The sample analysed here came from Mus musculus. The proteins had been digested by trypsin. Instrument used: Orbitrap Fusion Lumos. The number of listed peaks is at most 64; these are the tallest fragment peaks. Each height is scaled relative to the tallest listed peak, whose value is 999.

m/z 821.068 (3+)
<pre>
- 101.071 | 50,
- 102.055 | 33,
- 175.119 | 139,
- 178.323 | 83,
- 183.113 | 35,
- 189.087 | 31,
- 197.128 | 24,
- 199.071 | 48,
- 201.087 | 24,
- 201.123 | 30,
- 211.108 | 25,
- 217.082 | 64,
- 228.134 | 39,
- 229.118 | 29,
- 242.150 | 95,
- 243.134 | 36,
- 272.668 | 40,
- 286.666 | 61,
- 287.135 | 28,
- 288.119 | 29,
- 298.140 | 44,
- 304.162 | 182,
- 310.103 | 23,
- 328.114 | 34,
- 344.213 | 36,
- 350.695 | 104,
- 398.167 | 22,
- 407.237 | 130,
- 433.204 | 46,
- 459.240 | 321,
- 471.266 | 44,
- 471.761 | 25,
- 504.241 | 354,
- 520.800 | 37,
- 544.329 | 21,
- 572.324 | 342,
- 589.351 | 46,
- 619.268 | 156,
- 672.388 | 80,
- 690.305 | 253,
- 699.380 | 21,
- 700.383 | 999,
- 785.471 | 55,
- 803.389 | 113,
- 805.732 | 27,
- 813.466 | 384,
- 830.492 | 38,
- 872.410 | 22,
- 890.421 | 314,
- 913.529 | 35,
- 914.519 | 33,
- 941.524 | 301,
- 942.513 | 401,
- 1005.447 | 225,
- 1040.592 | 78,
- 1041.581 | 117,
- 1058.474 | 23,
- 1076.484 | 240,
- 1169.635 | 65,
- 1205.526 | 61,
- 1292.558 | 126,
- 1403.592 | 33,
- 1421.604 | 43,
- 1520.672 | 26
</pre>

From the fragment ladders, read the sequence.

The neutral mass of the precursor (m/z 821.068, 3+) is 2460.182 Da.

Stepping through the y ions from the C-terminus, beginning from water plus a proton (19.018):
y1 175.119: +156.101 = R
y2 304.162: +129.043 = E
y3 433.204: +129.042 = E
y4 504.241: +71.037 = A
y5 619.268: +115.027 = D
y6 690.305: +71.037 = A
y7 803.389: +113.084 = L/I
y8 890.421: +87.032 = S
y9 1005.447: +115.026 = D
y10 1076.484: +71.037 = A
y11 1205.526: +129.042 = E
y12 1292.558: +87.032 = S
y13 1421.604: +129.046 = maybe E
y14 1520.672: +99.068 = V
Step from the final y ion to the whole peptide (MH+): 940.52 = a gap (residues unknown)

In the b series, reading runs from the N-terminus and begins at a proton (1.007):
b1 344.213: +343.206 = N with the terminal +229.16
b2 459.240: +115.027 = D
b3 572.324: +113.084 = L/I
b4 700.383: +128.059 = Q
b5 813.466: +113.083 = L/I
b6 941.524: +128.058 = Q
b7 1040.592: +99.068 = V
b8 1169.635: +129.043 = maybe E

Result: (tmt)-NDLQLQV<gap 129.043>SEADSLADAEER, incomplete where a mass is shown. Any L could be I.

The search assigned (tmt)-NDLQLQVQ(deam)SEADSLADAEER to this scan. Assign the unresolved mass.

Q(deam) accounts for the 129.043 gap (calc. 129.043).
The peptide's calculated mass is 2460.182 Da.

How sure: 99%
Fragment assignments: 175.119 y1 +R, 304.162 y2 +E, 433.204 y3 +E, 504.241 y4 +A, 619.268 y5 +D, 690.305 y6 +A, 803.389 y7 +L, 890.421 y8 +S, 1005.447 y9 +D, 1076.484 y10 +A, 1205.526 y11 +E, 1292.558 y12 +S, 1421.604 y13 +Q(deam), 1520.672 y14 +V, 344.213 b1 +(tmt)-N, 459.240 b2 +D, 572.324 b3 +L, 700.383 b4 +Q, 813.466 b5 +L, 941.524 b6 +Q, 1040.592 b7 +V, 1169.635 b8 +Q(deam), 287.135 y2-NH3, 872.410 y8-H2O, 1058.474 y10-H2O, 1403.592 y13-H2O, 544.329 a3, 672.388 a4, 785.471 a5, 913.529 a6, 183.113 internal-SL-H2O, 189.087 internal-Q(deam)S-CO, 199.071 internal-Q(deam)S-H2O, 201.087 internal-EA, 201.123 internal-SL, 217.082 internal-Q(deam)S, 228.134 internal-QV, 229.118 internal-DL, 242.150 internal-LQ, 288.119 internal-SEA, 101.071 Imm-Q, 102.055 Imm-E